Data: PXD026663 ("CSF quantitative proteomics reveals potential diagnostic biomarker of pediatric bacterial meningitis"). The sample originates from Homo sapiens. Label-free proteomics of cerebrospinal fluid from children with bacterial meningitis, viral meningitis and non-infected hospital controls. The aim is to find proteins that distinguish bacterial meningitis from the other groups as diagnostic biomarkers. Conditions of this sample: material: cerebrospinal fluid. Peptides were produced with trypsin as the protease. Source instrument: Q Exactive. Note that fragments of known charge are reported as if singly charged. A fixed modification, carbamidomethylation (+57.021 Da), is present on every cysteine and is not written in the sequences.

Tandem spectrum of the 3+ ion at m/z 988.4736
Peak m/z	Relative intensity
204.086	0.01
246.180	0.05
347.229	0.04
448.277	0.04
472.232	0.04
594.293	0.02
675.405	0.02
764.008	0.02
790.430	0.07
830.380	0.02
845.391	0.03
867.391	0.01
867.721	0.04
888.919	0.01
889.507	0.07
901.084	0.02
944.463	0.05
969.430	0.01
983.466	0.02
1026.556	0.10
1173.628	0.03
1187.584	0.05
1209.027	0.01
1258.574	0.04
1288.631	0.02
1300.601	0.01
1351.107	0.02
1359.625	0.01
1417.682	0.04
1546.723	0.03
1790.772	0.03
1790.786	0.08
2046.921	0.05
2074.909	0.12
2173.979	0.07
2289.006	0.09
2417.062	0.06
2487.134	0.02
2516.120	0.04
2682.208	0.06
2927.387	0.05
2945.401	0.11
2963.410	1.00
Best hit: WERPFEVKDTEEEDFHVDQVTTVK
Confidence: high
Calculated monoisotopic mass: 2962.3985 Da
Precursor error: +0.2 ppm
Intensity explained: 85%
Bond coverage: 16 of 23
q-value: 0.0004
Source protein: Alpha-1-antitrypsin (SERPINA1, P01009)
Protein positions: 218-241
Taxon: Homo sapiens
Precursor neutral mass: 2962.399 Da
Order not fixed by the main ion series: W1-R3, P4-E6, K8-D9, E13-D14, V23-K24
Fragment matches: y2 (246.180) | y3 (347.229) | y4 (448.277) | y6 (675.405) | y7 (790.430) | y8 (889.507) | y9 (1026.556) | y10 (1173.628) | y15++ (888.919) | b3 (472.232) | b6 (845.391) | b7 (944.463) | b9 (1187.584) | b9++ (594.293) | b10 (1288.631) | b11 (1417.682) | b12 (1546.723) | b14 (1790.786) | b15++ (969.430) | b16 (2074.909) | b17 (2173.979) | b18 (2289.006) | b19 (2417.062) | b19++ (1209.027) | b20 (2516.120) | b20++ (1258.574) | b22++ (1359.625) | b22-NH3++ (1351.107) | a16 (2046.921) | p (2963.410)